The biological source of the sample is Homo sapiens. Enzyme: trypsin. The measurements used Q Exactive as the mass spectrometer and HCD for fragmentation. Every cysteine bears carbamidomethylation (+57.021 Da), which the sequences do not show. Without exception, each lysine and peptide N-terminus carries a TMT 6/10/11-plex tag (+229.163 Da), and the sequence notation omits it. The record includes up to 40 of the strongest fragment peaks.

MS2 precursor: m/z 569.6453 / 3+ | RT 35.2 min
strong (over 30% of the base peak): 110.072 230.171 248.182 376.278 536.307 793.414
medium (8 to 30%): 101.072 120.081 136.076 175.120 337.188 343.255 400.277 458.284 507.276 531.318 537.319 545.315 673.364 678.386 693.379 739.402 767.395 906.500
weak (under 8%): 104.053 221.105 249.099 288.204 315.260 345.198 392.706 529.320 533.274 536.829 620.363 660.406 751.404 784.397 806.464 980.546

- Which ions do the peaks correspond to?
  {"110.072": "H immonium", "230.171": "cleaved tag", "793.414": "b5", "536.307": "y2", "376.278": "y1", "120.081": "F immonium", "531.318": "b3", "673.364": "y3", "343.255": "b1", "337.188": "y3²⁺", "400.277": "b2", "906.500": "b6", "678.386": "b4", "101.072": "Q immonium", "315.260": "a1", "104.053": "M immonium", "392.706": "y4-NH3²⁺", "784.397": "y4-NH3"}

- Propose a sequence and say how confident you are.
  LGMFN[Deamidated]IQHCK, 99%

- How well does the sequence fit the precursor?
  Calculated m/z 569.6423 implies an error of +5.3 ppm.

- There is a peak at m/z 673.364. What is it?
  m/z 673.364 = y3; the last 3 residues (HCK), charge 1+.

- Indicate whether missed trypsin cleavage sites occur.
  No missed cleavages.